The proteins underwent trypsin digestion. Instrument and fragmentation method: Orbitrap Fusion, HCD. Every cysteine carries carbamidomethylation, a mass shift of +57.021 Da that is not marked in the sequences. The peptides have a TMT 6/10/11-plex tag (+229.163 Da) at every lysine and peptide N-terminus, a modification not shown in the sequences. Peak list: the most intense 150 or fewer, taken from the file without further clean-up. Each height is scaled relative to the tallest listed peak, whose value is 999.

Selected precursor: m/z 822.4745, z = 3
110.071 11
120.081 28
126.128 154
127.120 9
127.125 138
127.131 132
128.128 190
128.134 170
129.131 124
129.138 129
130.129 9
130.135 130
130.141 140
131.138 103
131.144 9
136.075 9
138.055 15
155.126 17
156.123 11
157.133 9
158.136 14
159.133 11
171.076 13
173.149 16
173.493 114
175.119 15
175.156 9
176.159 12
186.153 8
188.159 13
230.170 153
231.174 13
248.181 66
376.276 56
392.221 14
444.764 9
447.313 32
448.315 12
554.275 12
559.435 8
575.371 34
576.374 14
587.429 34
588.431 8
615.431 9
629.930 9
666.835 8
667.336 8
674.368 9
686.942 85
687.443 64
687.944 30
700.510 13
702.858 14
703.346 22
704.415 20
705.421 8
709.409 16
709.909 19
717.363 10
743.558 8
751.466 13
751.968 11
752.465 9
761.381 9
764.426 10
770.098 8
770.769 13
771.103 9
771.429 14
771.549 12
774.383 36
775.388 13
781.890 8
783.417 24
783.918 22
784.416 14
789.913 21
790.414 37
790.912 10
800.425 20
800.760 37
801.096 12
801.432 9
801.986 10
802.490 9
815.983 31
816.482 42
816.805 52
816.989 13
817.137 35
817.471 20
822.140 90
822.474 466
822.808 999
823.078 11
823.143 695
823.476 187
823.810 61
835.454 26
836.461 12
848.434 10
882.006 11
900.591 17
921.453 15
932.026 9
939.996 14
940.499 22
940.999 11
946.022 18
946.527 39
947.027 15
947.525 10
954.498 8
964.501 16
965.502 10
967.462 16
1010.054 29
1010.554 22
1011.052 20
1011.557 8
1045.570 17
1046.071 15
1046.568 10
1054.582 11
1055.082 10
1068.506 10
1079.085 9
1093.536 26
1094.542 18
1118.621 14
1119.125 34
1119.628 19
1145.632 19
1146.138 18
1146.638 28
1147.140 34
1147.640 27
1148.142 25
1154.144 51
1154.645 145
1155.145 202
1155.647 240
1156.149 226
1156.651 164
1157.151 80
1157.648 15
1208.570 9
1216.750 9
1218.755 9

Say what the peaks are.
[(126.128, "tag reporter"), (127.120, "tag reporter"), (127.125, "tag reporter"), (127.131, "tag reporter"), (128.128, "tag reporter"), (128.134, "tag reporter"), (129.131, "tag reporter"), (129.138, "tag reporter"), (130.129, "tag reporter"), (130.135, "tag reporter"), (130.141, "tag reporter"), (131.138, "tag reporter"), (131.144, "tag reporter"), (230.170, "intact tag"), (231.174, "intact tag isotope"), (376.276, "y1"), (447.313, "y2"), (448.315, "y2 isotope"), (559.435, "a1"), (575.371, "y3"), (576.374, "y3 isotope"), (587.429, "b1"), (588.431, "b1 isotope"), (686.942, "b6²⁺"), (687.443, "b6²⁺ isotope"), (687.944, "b6²⁺ 2nd isotope"), (700.510, "b2"), (704.415, "y4"), (705.421, "y4 isotope"), (743.558, "a3"), (751.466, "b7²⁺"), (751.968, "b7²⁺ isotope"), (752.465, "b7²⁺ 2nd isotope"), (771.549, "b3"), (783.417, "y9²⁺"), (783.918, "y9²⁺ isotope"), (784.416, "y9²⁺ 2nd isotope"), (815.983, "b8²⁺"), (816.482, "b8²⁺ isotope"), (816.805, "prec-NH3³⁺"), (816.989, "b8²⁺ 2nd isotope"), (817.137, "prec-NH3³⁺ isotope"), (817.471, "prec-NH3³⁺ 2nd isotope"), (822.474, "prec³⁺"), (822.808, "prec³⁺ isotope"), (823.143, "prec³⁺ 2nd isotope"), (823.476, "prec³⁺ 3rd isotope"), (835.454, "y5"), (836.461, "y5 isotope"), (900.591, "b4"), (939.996, "y12²⁺"), (940.499, "y12²⁺ isotope"), (940.999, "y12²⁺ 2nd isotope"), (946.022, "b10²⁺"), (946.527, "b10²⁺ isotope"), (947.027, "b10²⁺ 2nd isotope"), (947.525, "b10²⁺ 3rd isotope"), (964.501, "y6"), (965.502, "y6 isotope"), (1010.054, "b11²⁺"), (1010.554, "b11²⁺ isotope"), (1011.052, "b11²⁺ 2nd isotope"), (1011.557, "b11²⁺ 3rd isotope"), (1045.570, "b12²⁺"), (1046.071, "b12²⁺ isotope"), (1046.568, "b12²⁺ 2nd isotope"), (1093.536, "y7"), (1094.542, "y7 isotope"), (1208.570, "y8")]

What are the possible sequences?
KLAEKDEEMEQAK (99%)

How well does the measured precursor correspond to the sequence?
Expected m/z 822.4746; deviation -0.1 ppm.

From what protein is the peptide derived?
Myosin-7 (MYH7, P79293), residues 1575 to 1587 (shared; other genes: 8).

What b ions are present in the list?
b1, b2, b3, b4, b6, b7, b8, b10, b11 and b12.